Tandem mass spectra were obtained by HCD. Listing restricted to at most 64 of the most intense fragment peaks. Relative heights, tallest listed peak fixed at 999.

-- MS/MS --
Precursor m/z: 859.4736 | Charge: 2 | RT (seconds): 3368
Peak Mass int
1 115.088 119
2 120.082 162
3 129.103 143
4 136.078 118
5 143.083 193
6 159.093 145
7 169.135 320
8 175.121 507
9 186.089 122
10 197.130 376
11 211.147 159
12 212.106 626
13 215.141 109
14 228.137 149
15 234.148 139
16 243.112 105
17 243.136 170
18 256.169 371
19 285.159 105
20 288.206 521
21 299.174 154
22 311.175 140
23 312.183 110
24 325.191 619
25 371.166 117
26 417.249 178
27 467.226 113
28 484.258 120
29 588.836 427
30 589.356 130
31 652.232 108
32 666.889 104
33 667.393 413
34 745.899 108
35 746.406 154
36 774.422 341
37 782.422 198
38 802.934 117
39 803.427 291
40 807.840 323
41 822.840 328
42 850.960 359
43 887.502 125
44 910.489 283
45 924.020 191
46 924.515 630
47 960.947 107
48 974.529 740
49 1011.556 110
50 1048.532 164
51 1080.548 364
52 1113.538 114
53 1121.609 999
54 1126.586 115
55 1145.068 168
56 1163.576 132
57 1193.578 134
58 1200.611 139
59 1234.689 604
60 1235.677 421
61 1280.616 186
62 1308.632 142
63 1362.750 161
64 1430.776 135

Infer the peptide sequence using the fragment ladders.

Precursor record: m/z 859.4736 | charge 2+ | neutral mass 1716.933 Da.

y ladder from the C-terminus, baseline water + proton = 19.018:
y1 175.121: +156.103 = R
y2 288.206: +113.085 = L/I
y3 417.249: +129.043 = E
y ion 774.422: +357.173 = an unresolved gap
y ion 887.502: +113.080 = L/I
y ion 974.529: +87.027 = S
y ion 1121.609: +147.080 = F
y ion 1234.689: +113.080 = L/I
y ion 1362.750: +128.061 = Q
Last y ion to MH+: 355.19 = an unresolved gap

b ladder, starting at 1.007 for a proton, read from the N-terminus:
b2 228.137: +227.130 = a mass that would fit A + R, or L/I + N, or Q + V
b3 285.159: +57.022 = G
b5 484.258: +199.099 = a mass that would fit A + Q

b 285.159 plus y 1362.750 differs from the neutral mass plus two protons by 71.04 = A

Combined: [gap 227.130]GAQLFSL[gap 357.173]ELR. These steps give only the mass of each gap. Mass does not tell L from I, so L stands for either.

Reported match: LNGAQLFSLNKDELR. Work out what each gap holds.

- LN: calculated 227.127, observed 227.130
- NKD: calculated 357.165, observed 357.173
Total: 1716.916 Da calculated, 1716.933 Da from the precursor.

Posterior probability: 99%
Annotation:
- y1, 175.121
- y2, 288.206
- y3, 417.249
- y6, 774.422
- y7, 887.502
- y8, 974.529
- y9, 1121.609
- y10, 1234.689
- y11, 1362.750
- y13++, 745.899
- y14++, 802.934
- b2, 228.137
- b3, 285.159
- b5, 484.258
- b5-NH3, 467.226
- parent-NH3++, 850.960
- internal NGA, 243.112
- imm(F), 120.082
- y13++ isotope, 746.406